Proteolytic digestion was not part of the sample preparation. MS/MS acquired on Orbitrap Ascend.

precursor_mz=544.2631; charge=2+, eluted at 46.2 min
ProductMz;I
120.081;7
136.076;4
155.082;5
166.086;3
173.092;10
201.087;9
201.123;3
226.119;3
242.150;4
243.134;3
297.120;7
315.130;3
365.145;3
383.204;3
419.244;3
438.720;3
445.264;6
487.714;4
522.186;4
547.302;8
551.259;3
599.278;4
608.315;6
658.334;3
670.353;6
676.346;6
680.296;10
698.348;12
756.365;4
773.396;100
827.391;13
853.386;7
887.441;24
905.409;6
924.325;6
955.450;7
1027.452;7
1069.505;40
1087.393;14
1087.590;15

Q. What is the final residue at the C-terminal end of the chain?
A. Leucine or isoleucine, i.e. L/I.

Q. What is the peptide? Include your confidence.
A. AENPEQRML
Estimated confidence: confident

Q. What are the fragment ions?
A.
| m/z | ion |
|---|---|
| 173.092 | a2 |
| 201.087 | b2 |
| 297.120 | b3-H2O |
| 315.130 | b3 |
| 419.244 | y3 |
| 547.302 | y4 |
| 658.334 | y5-H2O |
| 676.346 | y5 |
| 756.365 | y6-NH3 |
| 773.396 | y6 |
| 887.441 | y7 |

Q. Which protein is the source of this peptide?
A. Dynamin-binding protein (DNMBP, Q6XZF7), residues 774 to 782.

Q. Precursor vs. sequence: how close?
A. The theoretical m/z is 544.2637, which gives an error of -1.1 ppm.